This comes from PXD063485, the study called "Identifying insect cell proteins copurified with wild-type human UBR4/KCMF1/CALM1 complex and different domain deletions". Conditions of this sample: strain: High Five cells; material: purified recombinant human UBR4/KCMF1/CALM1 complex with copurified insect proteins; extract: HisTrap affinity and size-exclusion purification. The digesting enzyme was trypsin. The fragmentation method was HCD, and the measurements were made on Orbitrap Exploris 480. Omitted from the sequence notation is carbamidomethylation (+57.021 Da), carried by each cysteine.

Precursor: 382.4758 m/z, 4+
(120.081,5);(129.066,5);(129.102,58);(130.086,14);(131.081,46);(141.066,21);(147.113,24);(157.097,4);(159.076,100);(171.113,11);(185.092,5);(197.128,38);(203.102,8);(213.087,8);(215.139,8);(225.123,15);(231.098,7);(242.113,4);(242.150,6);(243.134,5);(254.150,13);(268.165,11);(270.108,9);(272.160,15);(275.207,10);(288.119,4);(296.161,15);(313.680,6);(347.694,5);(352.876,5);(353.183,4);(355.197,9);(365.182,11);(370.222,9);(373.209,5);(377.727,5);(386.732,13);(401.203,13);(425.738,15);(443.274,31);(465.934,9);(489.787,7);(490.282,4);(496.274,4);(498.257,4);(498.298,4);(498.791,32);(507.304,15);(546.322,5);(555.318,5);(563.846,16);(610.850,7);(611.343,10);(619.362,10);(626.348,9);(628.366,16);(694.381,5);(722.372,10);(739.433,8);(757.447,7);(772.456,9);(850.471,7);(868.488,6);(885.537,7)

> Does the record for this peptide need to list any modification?
None.

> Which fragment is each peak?
* 120.081 = F immonium
* 129.102 = y1-H2O
* 130.086 = y1-NH3
* 147.113 = y1
* 171.113 = b2
* 254.150 = b3-H2O
* 270.108 = GTE-H2O internal
* 272.160 = b3
* 275.207 = y2
* 288.119 = GTE internal
* 373.209 = a4
* 386.732 = y6++
* 401.203 = b4
* 443.274 = y7++
* 496.274 = b5-H2O
* 498.257 = FRGH internal
* 498.791 = y8-NH3++
* 507.304 = y8++
* 563.846 = y9++
* 619.362 = y10-H2O++
* 628.366 = y10++
* 772.456 = y6
* 885.537 = y7

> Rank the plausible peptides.
LGTELQIFRGHKK 99%